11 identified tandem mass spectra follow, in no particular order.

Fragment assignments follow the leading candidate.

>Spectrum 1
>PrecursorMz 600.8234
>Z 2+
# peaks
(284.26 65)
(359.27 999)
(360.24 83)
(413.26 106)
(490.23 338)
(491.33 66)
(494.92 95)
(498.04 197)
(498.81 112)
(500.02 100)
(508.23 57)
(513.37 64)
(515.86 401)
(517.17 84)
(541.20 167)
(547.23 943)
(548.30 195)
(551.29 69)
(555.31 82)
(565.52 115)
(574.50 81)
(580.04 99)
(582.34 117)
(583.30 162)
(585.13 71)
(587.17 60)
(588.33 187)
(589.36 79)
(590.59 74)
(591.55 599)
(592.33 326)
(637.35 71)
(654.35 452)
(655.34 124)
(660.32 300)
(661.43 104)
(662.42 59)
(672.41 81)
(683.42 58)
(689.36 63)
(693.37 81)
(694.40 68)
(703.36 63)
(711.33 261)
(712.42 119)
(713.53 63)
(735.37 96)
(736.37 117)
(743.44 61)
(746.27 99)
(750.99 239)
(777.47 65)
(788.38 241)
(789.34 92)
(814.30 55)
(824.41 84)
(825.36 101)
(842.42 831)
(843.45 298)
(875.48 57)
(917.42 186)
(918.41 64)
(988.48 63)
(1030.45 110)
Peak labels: y3+ at 359.27, y5+ at 547.23, b8+ at 842.42, parent-H2O++ at 591.55, b6+ at 654.35, y9++ at 515.86, y4+ at 490.23, y6+ at 660.32, b8+ isotope at 843.45, b7+ at 711.33, y7+ at 788.38, y5+ isotope at 548.30, y8+ at 917.42, b5+ at 541.20, b6+ isotope at 655.34, b7+ isotope at 712.42, y9+ at 1030.45, b4+ at 413.26, y6+ isotope at 661.43, b8-NH3+ at 825.36, y7+ isotope at 789.34, b8-H2O+ at 824.41, y3+ isotope at 360.24, b7-H2O+ at 693.37, b6-NH3+ at 637.35, y10++ at 551.29, y4+ isotope at 491.33, b3+ at 284.26, a5+ at 513.37, y8+ isotope at 918.41, a7+ at 683.42
What it could be:
- VALEQLGMPSR (99%)
Modifications: none
Calculated mass: 1199.6332 Da
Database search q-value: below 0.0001
Order not fixed by the main ion series: P9-R11

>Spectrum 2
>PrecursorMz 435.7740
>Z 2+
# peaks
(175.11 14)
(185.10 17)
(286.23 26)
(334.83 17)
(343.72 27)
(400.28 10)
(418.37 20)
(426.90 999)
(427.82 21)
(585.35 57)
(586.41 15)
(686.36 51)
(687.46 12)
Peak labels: parent-H2O++ at 426.90, y5+ at 585.35, y6+ at 686.36, y6++ at 343.72, b3+ at 286.23, b2+ at 185.10, y5+ isotope at 586.41, y1+ at 175.11, y6+ isotope at 687.46
What it could be:
- IATPLLSR (90%)
Modifications: none
Calculated mass: 869.5335 Da
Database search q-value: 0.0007
Order not fixed by the main ion series: I1-A2, P4-S7

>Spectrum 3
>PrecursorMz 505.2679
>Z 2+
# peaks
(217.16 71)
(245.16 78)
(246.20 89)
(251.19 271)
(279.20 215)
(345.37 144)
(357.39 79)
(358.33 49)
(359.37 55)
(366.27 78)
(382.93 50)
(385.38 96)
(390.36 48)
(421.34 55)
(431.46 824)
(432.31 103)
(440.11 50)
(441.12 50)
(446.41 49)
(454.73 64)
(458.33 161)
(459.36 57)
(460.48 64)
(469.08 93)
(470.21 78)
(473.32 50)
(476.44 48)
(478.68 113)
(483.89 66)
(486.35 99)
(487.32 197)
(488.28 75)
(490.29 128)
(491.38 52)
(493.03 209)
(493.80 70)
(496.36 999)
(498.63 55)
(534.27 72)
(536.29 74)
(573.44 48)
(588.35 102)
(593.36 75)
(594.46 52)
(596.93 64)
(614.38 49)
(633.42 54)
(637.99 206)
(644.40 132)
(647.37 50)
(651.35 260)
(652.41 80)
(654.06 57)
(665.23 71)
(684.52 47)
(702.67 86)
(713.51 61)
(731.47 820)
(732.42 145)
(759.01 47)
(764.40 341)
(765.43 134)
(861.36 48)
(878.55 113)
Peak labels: parent-H2O++ at 496.36, y6+ at 731.47, b6+ at 764.40, a2+ at 251.19, b2+ at 279.20, y4+ at 458.33, y6+ isotope at 732.42, y3+ at 345.37, b6+ isotope at 765.43, y5+ at 644.40, y7+ at 878.55, y2+ at 246.20, b4-H2O+ at 534.27, y6-H2O+ at 713.51, y4+ isotope at 459.36, b5-H2O+ at 647.37
What it could be:
- MFSWLVAR (99%)
Modifications: none
Calculated mass: 1008.5215 Da
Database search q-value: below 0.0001
Order not fixed by the main ion series: A7-R8

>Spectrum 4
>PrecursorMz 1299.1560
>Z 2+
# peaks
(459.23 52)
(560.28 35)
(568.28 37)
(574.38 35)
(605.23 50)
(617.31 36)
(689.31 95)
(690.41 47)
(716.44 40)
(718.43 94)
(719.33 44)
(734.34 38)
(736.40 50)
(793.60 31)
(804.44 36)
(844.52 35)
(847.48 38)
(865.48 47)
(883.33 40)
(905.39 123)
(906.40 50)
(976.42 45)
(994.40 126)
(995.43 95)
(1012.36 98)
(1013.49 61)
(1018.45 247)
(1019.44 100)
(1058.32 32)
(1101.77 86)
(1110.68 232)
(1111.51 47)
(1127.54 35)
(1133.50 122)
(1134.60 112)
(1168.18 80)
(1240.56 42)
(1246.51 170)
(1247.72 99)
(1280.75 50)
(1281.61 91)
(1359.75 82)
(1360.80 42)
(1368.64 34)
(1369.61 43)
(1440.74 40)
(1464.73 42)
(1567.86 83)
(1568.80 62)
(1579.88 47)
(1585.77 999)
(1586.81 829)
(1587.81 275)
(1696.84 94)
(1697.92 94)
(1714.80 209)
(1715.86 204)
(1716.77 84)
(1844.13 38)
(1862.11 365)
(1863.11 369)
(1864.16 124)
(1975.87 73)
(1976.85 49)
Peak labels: y14+ at 1585.77, y14+ isotope at 1586.81, y16+ isotope at 1863.11, y16+ at 1862.11, y9+ at 1018.45, y20++ at 1110.68, y15+ at 1714.80, y15+ isotope at 1715.86, y11+ at 1246.51, b9-H2O+ at 994.40, y8+ at 905.39, y10+ at 1133.50, y9+ isotope at 1019.44, b9+ at 1012.36, y6+ at 689.31, b9-H2O+ isotope at 995.43, y15-H2O+ isotope at 1697.92, y15-H2O+ at 1696.84, y20-H2O++ at 1101.77, y12+ at 1359.75, y21++ at 1168.18, b9+ isotope at 1013.49, y4+ at 459.23, b6-H2O+ at 605.23, y8+ isotope at 906.40, b8-H2O+ at 865.48, b14+ at 1579.88, y6+ isotope at 690.41, b13+ at 1464.73, y22-H2O++ at 1240.56, y12+ isotope at 1360.80, b8+ at 883.33, y7+ at 804.44, y5+ at 574.38, y14++ at 793.60
What it could be:
- VYDSGTIFEPEILDITDDDLKAK (90%)
Modifications: none
Calculated mass: 2596.2796 Da
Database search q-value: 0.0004
Order not fixed by the main ion series: V1-Y2, S4-I7, P10-E11, L20-K23

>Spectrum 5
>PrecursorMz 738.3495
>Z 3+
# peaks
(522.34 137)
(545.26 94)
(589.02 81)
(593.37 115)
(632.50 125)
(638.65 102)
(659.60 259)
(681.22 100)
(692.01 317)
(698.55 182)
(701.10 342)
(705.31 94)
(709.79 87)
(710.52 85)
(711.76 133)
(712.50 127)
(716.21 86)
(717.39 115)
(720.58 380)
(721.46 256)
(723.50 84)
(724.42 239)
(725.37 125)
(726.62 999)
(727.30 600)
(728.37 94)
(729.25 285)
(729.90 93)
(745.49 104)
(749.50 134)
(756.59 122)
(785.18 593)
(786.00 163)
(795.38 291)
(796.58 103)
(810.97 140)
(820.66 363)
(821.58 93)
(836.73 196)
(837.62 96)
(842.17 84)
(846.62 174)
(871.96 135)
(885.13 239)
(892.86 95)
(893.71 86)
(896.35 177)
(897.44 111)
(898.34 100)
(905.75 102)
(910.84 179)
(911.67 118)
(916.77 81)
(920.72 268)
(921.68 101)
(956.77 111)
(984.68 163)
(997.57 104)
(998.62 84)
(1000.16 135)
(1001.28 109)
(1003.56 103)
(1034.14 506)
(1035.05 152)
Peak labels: b19++ at 1034.14, b13-H2O++ at 701.10, y7+ at 795.38, b12++ at 659.60, y6+ at 724.42, b6+ at 698.55, y8+ at 896.35, b16++ at 846.62, b18++ at 984.68, b15++ at 810.97, y4+ at 522.34, y6+ isotope at 725.37, y5+ at 593.37, y8+ isotope at 897.44, b14++ at 745.49, y9+ at 997.57, y7+ isotope at 796.58, y13++ at 729.90, y9+ isotope at 998.62
What it could be:
- QAWQALGDMSQTTAMAEFVK (90%)
Modifications: none
Calculated mass: 2212.0293 Da
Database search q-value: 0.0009
Order not fixed by the main ion series: Q1-L6, D8-Q11, E17-F18

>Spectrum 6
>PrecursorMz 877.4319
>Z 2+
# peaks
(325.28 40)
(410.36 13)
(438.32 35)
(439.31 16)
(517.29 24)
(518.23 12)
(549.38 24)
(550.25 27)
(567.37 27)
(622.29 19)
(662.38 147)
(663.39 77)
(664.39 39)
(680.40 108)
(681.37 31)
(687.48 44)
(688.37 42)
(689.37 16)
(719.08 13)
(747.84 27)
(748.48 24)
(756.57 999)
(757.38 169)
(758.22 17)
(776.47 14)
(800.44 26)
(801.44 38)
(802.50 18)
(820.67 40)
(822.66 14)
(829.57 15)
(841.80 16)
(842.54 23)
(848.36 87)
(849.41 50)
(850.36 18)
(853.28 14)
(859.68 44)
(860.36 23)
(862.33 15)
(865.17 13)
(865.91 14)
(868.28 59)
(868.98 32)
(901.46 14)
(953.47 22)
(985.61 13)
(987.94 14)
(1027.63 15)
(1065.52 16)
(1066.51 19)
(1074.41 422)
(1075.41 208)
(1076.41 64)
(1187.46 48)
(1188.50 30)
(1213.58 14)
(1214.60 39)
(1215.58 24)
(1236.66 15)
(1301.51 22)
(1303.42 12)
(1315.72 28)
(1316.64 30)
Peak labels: y12++ at 756.57, y8+ at 1074.41, y8+ isotope at 1075.41, b6-H2O+ at 662.38, b6+ at 680.40, y6+ at 848.36, y6+ isotope at 849.41, y9+ at 1187.46, b6+ isotope at 681.37, y9+ isotope at 1188.50, b5-NH3+ at 550.25, b5+ at 567.37, b5-H2O+ at 549.38, y10+ at 1301.51
What it could be:
- EIPLNLPEPEC(+57.02)WTR (90%)
Modifications: carbamidomethylation on C11
Calculated mass: 1752.8505 Da
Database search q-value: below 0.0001
Order not fixed by the main ion series: E1-I2, P3-L4, P7-E8, P9-R14

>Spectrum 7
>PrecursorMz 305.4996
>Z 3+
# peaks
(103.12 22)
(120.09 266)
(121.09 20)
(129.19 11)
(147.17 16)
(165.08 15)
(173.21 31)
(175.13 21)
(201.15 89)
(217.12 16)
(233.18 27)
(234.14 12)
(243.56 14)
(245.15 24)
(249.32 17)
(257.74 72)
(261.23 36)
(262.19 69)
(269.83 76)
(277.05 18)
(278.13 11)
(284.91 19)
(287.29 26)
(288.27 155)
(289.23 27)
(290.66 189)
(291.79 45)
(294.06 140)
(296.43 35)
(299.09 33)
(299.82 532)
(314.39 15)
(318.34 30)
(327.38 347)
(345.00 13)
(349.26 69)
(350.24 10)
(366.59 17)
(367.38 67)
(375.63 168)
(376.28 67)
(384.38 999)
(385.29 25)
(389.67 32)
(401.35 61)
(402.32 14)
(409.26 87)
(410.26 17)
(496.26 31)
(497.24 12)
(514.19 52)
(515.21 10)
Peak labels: y6++ at 384.38, parent-H2O+++ at 299.82, y5++ at 327.38, imm F at 120.09, y6-H2O++ or y6-NH3++ at 375.63, y2+ at 288.27, y3++ at 201.15, y4++ at 269.83, b4++ at 257.74, b2+ at 262.19, a3+ at 349.26, y3+ at 401.35, b4+ at 514.19, b2-NH3+ at 245.15, y1+ at 175.13, y3+ isotope at 402.32, b4+ isotope at 515.21
What it could be:
- FNDHLLR (99%)
Modifications: none
Calculated mass: 913.4770 Da
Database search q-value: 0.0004
Order not fixed by the main ion series: none

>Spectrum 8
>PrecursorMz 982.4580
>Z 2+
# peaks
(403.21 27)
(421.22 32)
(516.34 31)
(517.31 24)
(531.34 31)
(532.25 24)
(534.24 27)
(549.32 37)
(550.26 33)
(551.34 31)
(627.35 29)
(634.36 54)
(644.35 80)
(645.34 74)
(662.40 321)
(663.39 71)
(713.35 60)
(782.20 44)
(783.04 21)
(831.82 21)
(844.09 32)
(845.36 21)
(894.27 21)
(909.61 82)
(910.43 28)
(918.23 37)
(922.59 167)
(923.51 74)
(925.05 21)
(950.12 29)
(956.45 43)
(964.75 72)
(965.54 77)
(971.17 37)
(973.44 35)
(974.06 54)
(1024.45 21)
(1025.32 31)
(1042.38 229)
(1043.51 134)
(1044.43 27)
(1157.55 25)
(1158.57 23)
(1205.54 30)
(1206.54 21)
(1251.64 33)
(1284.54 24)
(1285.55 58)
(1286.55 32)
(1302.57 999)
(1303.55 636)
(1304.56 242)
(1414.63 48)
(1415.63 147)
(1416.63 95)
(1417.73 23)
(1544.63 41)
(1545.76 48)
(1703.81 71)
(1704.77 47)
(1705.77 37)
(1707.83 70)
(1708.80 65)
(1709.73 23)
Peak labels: y11+ at 1302.57, y11+ isotope at 1303.55, b5+ at 662.40, y9+ at 1042.38, b7+ at 922.59, y12+ at 1415.63, y9+ isotope at 1043.51, y12+ isotope at 1416.63, b15++ or y15-H2O++ at 909.61, b5-H2O+ at 644.35, b7+ isotope at 923.51, b14+ at 1703.81, b5+ isotope at 663.39, y14+ at 1707.83, y14+ isotope at 1708.80, y6+ at 713.35, y11-NH3+ at 1285.55, a5+ at 634.36, b11+ at 1414.63, b14+ isotope at 1704.77, b4+ at 549.32, b10+ at 1251.64, y5+ at 550.26, y11-NH3+ isotope at 1286.55, b4-H2O+ at 531.34, y10+ at 1205.54, b3-NH3+ at 403.21, y11-H2O+ at 1284.54, y9-H2O+ at 1024.45, y10+ isotope at 1206.54
What it could be:
- KQYEIPYPTMYSSDNK (99%)
Modifications: none
Calculated mass: 1962.9033 Da
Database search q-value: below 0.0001
Taxon: Magallana gigas
Order not fixed by the main ion series: K1-Q2, Y3-E4, P8-M10, S12-D14, N15-K16

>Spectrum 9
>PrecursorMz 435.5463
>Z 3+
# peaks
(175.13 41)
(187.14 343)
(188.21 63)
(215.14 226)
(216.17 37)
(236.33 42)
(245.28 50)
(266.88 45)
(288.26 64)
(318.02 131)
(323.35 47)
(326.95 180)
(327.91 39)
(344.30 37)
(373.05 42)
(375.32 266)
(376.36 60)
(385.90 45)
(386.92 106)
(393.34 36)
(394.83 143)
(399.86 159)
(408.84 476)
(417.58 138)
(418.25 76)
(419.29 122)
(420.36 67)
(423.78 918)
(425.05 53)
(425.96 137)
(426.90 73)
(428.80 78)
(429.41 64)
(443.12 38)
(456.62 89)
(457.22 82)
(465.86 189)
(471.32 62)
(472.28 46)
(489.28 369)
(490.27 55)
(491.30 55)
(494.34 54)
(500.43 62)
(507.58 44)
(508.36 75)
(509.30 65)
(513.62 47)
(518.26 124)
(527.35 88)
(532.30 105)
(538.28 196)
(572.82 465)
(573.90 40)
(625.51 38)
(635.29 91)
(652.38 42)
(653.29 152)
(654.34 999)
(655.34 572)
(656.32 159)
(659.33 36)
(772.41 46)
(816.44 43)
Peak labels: b7++ at 408.84, y4+ at 489.28, y3+ at 375.32, b5+ at 538.28, b8++ at 465.86, y5++ at 326.95, b7-H2O++ at 399.86, b6+ at 653.29, y7-H2O++ at 425.96, b4-H2O+ at 419.29, b6-H2O+ or y5-NH3+ at 635.29, b8-H2O++ at 456.62, y2+ at 288.26, y4-H2O+ at 471.32, y3+ isotope at 376.36, y4+ isotope at 490.27, b7+ at 816.44, y5+ at 652.38, y1+ at 175.13
What it could be:
- EHGLTDYNSIR (99%)
Modifications: none
Calculated mass: 1303.6157 Da
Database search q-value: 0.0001
Order not fixed by the main ion series: E1-T5

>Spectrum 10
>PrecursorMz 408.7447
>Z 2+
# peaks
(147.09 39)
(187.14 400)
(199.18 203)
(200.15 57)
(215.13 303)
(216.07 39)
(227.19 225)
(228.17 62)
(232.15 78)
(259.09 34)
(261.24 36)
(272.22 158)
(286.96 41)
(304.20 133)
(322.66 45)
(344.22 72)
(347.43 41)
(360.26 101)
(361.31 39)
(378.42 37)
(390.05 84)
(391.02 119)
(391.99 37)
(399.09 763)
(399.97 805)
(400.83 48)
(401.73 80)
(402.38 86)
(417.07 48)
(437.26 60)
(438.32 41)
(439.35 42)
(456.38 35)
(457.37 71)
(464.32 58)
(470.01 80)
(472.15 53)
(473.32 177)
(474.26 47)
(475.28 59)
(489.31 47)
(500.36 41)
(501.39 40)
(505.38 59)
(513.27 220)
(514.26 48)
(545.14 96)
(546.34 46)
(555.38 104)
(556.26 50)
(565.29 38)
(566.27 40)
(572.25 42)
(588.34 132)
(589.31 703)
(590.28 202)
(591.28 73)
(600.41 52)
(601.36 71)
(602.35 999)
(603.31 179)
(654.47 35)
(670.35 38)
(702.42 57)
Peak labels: y5+ at 602.35, parent-H2O++ at 399.97, a2+ at 187.14, b2+ at 215.13, y5+ isotope at 603.31, y4+ at 473.32, y3+ at 360.26, b3+ at 344.22, b4+ at 457.37, y4+ isotope at 474.26, b4-H2O+ at 439.35, y1+ at 147.09, b6+ at 670.35, y2+ at 261.24
What it could be:
- TLEIVNK (99%)
Modifications: none
Calculated mass: 815.4753 Da
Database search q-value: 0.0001
Order not fixed by the main ion series: T1-L2

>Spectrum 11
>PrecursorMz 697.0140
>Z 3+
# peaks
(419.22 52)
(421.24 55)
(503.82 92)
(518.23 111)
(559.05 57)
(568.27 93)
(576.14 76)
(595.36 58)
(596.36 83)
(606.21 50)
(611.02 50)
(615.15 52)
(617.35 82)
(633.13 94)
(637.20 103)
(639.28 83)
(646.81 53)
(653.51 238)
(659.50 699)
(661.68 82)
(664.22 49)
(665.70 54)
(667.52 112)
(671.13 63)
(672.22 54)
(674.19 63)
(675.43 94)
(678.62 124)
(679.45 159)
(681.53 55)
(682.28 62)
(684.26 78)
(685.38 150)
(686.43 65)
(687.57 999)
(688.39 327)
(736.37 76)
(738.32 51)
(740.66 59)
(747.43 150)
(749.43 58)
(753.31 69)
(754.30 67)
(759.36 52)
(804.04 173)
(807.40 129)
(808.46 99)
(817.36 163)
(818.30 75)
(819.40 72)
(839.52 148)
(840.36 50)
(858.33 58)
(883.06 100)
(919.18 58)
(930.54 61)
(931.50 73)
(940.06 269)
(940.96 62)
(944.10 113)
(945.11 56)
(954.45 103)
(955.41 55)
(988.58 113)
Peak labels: y19+++ at 659.50, y18++ at 940.06, y15++ at 804.04, y14++ at 747.43, y16++ at 839.52, b8-NH3+ at 807.40, y19++ or y9-H2O+ at 988.58, y17++ at 883.06, y9++ at 503.82, b6+ at 596.36
What it could be:
- LPNSAILDGSDSSDDDKIVK (90%)
Modifications: none
Calculated mass: 2088.0223 Da
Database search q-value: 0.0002
Order not fixed by the main ion series: L7-D11, S12-K20

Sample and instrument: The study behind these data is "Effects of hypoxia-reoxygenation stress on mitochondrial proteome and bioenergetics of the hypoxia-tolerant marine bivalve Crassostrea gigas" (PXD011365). The sample was obtained from Magallana gigas. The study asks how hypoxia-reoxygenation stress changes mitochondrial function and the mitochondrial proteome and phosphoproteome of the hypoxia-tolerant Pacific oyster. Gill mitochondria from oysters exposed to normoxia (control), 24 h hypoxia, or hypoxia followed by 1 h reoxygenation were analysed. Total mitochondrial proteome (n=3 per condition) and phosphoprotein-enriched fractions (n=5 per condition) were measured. Peptides were produced with trypsin as the protease. Low-resolution MS/MS; allow 0.5 m/z on fragment masses.